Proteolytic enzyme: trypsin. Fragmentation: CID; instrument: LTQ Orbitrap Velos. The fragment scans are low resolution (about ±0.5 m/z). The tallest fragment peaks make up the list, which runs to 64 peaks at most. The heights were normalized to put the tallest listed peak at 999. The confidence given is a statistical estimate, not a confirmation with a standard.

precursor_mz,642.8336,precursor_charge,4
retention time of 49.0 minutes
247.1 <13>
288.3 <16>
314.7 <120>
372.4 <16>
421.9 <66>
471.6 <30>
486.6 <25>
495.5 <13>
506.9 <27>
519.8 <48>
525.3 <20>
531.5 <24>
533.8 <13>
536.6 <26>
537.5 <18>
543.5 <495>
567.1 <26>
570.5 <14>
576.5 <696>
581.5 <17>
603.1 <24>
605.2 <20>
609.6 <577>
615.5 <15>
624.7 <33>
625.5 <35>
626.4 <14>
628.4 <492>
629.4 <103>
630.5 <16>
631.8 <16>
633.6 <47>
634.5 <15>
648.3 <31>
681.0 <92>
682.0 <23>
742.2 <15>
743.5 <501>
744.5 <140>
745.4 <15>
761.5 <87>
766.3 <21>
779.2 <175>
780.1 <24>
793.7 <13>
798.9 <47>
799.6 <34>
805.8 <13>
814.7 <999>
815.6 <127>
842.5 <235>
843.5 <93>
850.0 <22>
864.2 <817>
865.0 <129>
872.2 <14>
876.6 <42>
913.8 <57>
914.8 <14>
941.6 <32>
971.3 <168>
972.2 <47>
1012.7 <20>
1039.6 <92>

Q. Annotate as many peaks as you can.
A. 531.5 is y4; 628.4 is y5; 314.7 is y5++; 743.5 is y6; 842.5 is y7; 421.9 is y7++; 941.6 is y8; 1012.7 is y9; 506.9 is y9++; 681.0 is b12++; 779.2 is b14++; 814.7 is b15++; 543.5 is b15+++; 864.2 is b16++; 576.5 is b16+++; 913.8 is b17++; 609.6 is b17+++; 971.3 is b18++; 761.5 is b21+++; 629.4 is y5 13C; 744.5 is y6 13C; 843.5 is y7 13C

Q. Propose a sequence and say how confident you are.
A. PEHMPEDTKPVVPVAVVDPDQLR (prob. 99%)

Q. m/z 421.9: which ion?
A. m/z 421.9 is due to y7++, that is, the last 7 residues (VDPDQLR), charge 2+.

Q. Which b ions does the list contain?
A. b12, b14, b15, b16, b17, b18 and b21.